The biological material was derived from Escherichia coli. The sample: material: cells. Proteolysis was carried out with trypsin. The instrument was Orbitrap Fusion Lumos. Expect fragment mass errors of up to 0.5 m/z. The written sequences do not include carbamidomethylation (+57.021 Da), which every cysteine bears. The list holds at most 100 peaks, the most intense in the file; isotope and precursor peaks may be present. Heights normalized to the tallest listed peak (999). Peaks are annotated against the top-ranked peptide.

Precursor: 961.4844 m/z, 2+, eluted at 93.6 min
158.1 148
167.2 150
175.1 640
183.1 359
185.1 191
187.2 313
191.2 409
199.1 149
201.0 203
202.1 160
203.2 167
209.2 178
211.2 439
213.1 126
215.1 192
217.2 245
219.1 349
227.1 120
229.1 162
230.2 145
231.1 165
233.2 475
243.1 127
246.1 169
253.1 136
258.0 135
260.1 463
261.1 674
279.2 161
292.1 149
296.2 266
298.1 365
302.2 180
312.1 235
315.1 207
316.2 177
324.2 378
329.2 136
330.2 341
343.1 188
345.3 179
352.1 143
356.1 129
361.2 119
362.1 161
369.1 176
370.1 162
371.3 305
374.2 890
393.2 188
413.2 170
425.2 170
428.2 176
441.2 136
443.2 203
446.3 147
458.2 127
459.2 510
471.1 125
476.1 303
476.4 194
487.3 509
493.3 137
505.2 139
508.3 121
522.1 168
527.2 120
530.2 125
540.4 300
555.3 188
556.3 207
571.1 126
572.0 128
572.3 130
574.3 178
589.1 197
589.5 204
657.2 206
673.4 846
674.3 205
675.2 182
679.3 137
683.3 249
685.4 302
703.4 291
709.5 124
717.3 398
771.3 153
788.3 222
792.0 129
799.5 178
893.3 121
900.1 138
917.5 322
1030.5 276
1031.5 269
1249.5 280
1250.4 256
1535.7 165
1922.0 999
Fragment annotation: 175.1 = y_1 +R, 246.1 = y_2 +A, 446.3 = y_4 +SL, 673.4 = y_6 +LN, 788.3 = y_7 +D, 917.5 = y_8 +E, 459.2 = y_8^2, 1030.5 = y_9 +L, 219.1 = b_2 +FA, 1249.5 = b_11, 158.1 = y_1-NH3, 229.1 = y_2-NH3, 428.2 = y_4-H2O, 771.3 = y_7-NH3, 201.0 = b_2-H2O, 258.0 = b_3-H2O, 589.1 = b_6-H2O, 191.2 = a_2, 1535.7 = a_14, 674.3 = y_6+i, 1250.4 = b_11+i
Top hit: FAGTETERLEDLNSLAR
Probability correct: 99%
Also possible: none
Molecular formula: C81H132N24O30 | Calculated monoisotopic mass: 1920.9541 Da | Precursor error: +0.1 ppm | Species: Escherichia coli | Neutral mass: 1920.954 Da | Order taken from the database: F1-A2, G3-R8, L12-N13, S14-L15